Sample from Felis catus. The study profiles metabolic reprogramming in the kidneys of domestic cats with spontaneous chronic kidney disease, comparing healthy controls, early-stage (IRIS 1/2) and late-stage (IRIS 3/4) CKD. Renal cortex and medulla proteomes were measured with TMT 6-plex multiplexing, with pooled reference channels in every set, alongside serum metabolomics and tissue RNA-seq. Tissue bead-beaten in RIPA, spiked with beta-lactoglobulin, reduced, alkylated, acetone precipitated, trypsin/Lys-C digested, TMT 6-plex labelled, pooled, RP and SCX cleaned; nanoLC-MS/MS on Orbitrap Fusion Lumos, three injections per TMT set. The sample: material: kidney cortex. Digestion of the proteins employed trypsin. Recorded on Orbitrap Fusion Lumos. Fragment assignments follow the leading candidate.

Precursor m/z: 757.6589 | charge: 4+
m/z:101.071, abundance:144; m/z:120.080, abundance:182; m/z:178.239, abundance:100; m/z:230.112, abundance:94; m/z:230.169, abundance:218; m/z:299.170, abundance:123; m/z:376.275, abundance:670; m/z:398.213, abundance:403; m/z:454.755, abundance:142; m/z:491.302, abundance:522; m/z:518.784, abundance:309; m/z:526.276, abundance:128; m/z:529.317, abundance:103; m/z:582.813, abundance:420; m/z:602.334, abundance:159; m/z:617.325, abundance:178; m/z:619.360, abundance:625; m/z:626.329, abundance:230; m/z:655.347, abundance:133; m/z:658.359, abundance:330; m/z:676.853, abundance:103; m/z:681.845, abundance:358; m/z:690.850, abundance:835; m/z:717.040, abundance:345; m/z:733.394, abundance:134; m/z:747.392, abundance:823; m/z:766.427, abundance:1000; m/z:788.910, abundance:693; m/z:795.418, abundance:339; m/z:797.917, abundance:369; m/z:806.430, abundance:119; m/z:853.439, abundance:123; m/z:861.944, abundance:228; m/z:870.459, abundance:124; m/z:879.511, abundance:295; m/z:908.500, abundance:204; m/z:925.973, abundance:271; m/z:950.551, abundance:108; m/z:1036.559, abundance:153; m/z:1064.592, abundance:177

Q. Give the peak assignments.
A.
m/z 376.275: y1
m/z 491.302: y2
m/z 619.360: y3
m/z 766.427: y4
m/z 879.511: y5
m/z 950.551: y6
m/z 1064.592: y7
m/z 529.317: b3
m/z 658.359: b4
m/z 795.418: b5
m/z 398.213: b5 2+
m/z 908.500: b6
m/z 454.755: b6 2+
m/z 1036.559: b7
m/z 518.784: b7 2+
m/z 582.813: b8 2+
m/z 626.329: b9 2+
m/z 690.850: b10 2+
m/z 747.392: b11 2+
m/z 797.917: b12 2+
m/z 861.944: b13 2+
m/z 925.973: b14 2+
m/z 602.334: y3-NH3
m/z 617.325: b9-H2O 2+
m/z 681.845: b10-H2O 2+
m/z 788.910: b12-H2O 2+
m/z 853.439: b13-NH3 2+
m/z 230.112: int(TQ)
m/z 299.170: int(LNA)
m/z 101.071: immonium Q
m/z 120.080: immonium F
m/z 230.169: intact tag

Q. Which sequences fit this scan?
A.
  [TMT6plex]-EAVEHLQQSELTQQLNALFQDK[TMT6plex] | 99%

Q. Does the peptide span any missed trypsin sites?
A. The peptide contains none.

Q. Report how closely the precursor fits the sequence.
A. Calculation gives m/z 757.6592, hence an error of -0.5 ppm.

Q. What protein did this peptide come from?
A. Apolipoprotein A-IV (APOA4, M3W955), residues 44 to 65.